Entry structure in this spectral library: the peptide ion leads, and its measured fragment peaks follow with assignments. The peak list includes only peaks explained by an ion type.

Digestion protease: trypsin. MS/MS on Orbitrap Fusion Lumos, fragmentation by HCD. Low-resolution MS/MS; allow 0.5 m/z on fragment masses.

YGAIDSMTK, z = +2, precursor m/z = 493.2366
193.1/11.7 <a(2)>,221.1/46.2 <b(2)>,248.2/16.7 <y(2)>,292.2/21.9 <b(3)>
379.2/7.6 <y(3)>,466.3/20.6 <y(4)>,467.1/5.6 <y(4)+i>,563.3/4.1 <y(5)-H2O>
581.3/46.5 <y(5)>,582.3/12.5 <y(5)+i>,676.4/4.8 <y(6)-H2O>,694.4/34.2 <y(6)>
695.3/13.8 <y(6)+i>,765.4/46.3 <y(7)>,766.5/16.4 <y(7)+i>,804.4/6.7 <y(8)-H2O>
822.4/100.0 <y(8)>,823.4/51.1 <y(8)+i>
Certainty: 99%